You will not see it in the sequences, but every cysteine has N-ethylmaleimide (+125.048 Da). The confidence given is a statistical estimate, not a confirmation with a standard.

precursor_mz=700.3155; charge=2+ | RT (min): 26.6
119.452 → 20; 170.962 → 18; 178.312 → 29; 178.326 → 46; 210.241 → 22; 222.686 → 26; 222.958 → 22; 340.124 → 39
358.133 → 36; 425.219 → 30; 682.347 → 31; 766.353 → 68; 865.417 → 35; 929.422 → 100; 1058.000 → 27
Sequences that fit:
* ENNLYGM(ox)GTSAAR	90%
Mods: oxidation on M7
Chemical formula: C56H90N18O22S
Calculated monoisotopic mass: 1398.6198 Da
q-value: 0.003
Observed mass: 1398.616 Da
Order not fixed by the main ion series: E1-N3, G6-R13
Annotation: y8 (766.353); y9 (929.422); b3 (358.133); y9-CH4SO (865.417); b3-H2O (340.124)

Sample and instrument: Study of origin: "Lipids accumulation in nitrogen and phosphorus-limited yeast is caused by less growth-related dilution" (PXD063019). Species in the dataset: Yarrowia lipolytica and Rhodotorula toruloides. Experimental condition: strain: IFO0880; material: cells; method: label-free data-dependent acquisition, Orbitrap Fusion Lumos. Cleaved with trypsin. Fragmented using HCD.